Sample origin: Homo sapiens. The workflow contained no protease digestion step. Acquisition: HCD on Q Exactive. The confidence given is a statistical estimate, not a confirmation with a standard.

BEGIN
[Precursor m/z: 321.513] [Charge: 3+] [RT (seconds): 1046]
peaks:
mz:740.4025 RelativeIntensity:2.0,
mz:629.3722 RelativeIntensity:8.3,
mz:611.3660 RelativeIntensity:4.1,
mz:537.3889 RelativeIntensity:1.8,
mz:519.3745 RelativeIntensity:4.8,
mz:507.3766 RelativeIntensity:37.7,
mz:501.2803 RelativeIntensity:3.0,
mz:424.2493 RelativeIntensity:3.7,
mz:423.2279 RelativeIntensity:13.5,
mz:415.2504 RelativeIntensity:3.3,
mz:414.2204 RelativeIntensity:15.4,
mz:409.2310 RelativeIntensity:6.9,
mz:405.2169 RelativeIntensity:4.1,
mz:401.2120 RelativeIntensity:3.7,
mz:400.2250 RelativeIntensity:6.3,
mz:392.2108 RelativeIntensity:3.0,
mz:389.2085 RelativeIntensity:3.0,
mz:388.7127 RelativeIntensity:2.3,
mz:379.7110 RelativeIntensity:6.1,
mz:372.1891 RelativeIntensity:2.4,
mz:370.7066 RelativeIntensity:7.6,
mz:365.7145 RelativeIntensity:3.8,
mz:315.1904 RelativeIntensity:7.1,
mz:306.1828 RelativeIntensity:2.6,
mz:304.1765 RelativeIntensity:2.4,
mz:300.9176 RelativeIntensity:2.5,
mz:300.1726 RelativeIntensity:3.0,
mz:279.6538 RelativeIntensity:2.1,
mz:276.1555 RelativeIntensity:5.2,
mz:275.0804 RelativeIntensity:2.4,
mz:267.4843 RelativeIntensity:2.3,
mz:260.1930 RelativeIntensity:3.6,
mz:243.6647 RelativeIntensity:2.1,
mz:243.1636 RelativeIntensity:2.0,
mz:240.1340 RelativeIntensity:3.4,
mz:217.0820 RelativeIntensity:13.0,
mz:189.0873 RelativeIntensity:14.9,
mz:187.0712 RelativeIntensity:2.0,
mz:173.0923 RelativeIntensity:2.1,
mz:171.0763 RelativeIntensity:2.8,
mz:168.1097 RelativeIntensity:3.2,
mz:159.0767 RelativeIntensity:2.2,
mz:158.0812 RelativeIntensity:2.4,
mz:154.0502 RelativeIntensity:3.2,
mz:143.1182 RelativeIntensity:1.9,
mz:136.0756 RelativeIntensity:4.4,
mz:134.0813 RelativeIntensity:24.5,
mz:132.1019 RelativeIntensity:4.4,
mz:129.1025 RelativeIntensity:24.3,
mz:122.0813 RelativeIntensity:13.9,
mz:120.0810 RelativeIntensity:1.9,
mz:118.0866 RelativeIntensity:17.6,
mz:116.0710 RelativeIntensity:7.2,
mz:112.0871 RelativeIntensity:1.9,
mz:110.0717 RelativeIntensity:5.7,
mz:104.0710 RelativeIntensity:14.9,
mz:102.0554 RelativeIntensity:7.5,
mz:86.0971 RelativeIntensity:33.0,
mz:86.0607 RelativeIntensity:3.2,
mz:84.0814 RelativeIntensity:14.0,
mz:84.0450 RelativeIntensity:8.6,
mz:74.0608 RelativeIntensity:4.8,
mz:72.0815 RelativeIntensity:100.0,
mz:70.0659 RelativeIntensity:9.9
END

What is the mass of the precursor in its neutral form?
The expression (m/z − 1.00728) × 3 evaluates to 961.517 Da.

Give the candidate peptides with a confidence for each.
1. SEKGRVTSV, probability 0.95

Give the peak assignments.
118.0866,y1
217.0820,b2
173.0923,b3++
279.6538,b5++
379.7110,b7++
423.2279,b8++
740.4025,b7-H2O
370.7066,b7-H2O++
414.2204,b8-H2O++
189.0873,a2
72.0815,imm V
74.0608,imm T
84.0450,imm E-H2O
84.0814,imm K-NH3
102.0554,imm E
112.0871,imm R-NH3

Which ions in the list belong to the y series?
y1.

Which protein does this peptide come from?
Ligand-dependent nuclear receptor-interacting factor 1 (LRIF1, Q5T3J3), residues 115 to 123.

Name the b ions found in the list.
b2, b3, b5, b7 and b8.